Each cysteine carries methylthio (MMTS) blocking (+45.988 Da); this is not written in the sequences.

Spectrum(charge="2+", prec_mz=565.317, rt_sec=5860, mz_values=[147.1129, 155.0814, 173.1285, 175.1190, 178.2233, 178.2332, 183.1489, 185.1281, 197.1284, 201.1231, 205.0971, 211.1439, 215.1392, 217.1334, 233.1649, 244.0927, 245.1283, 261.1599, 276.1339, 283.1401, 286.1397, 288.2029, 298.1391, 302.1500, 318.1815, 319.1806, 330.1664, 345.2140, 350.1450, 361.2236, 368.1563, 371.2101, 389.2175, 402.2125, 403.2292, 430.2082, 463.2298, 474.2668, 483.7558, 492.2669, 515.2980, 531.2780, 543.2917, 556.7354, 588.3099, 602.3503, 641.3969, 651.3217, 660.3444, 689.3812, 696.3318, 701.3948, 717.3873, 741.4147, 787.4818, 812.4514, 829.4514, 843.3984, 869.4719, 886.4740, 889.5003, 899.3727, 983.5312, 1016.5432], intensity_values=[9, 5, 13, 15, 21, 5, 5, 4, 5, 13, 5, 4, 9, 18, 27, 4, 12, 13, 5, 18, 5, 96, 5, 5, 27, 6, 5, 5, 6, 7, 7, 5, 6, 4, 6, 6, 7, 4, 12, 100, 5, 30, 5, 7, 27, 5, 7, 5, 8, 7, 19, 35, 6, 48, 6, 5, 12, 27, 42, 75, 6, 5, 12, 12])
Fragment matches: 147.11 (y1 +K); 531.28 (y5); 741.41 (y7 +PL); 371.21 (y7++); 812.45 (y8 +A); 869.47 (y9 +G); 1016.54 (y10 +F); 261.16 (b2 +IF); 318.18 (b3 +G); 389.22 (b4 +A); 233.16 (a2); 361.22 (a4); 276.13 (int(FGA)); 298.14 (int(PAE))
Best candidate: IFGAPLPAESK (confident, 99%)
Formula: C53H84N12O15
Calculated monoisotopic mass: 1128.6179 Da
Bond coverage: 6 of 10
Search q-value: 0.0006
Protein's organism: Mus musculus
Precursor neutral mass: 1128.619 Da
Probable co-eluting peptide: FPGQLNADLR, charge 2, m/z 565.80; its peaks: 175.12 (y1); 245.13 (b2); 288.20 (y2); 302.15 (b3); 403.23 (y3); 430.21 (b4); 474.27 (y4); 543.29 (b5); 588.31 (y5); 701.39 (y6); 829.45 (y7); 843.40 (b8); 886.47 (y8); 983.53 (y9)

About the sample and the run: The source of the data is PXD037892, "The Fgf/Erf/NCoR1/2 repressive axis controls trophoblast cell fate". Organism of origin: Mus musculus. Experimental condition: strain: TSGFP trophoblast stem cell line; material: trophoblast stem cells; genotype: Tbl1x-3xFlag overexpression; treatment: PD0325901; dose: 3 µM; extract: anti-FLAG co-immunoprecipitation of nuclear extract, on-bead digest; method: Orbitrap Fusion Lumos. The peptides result from digestion with trypsin. Frag. method: HCD.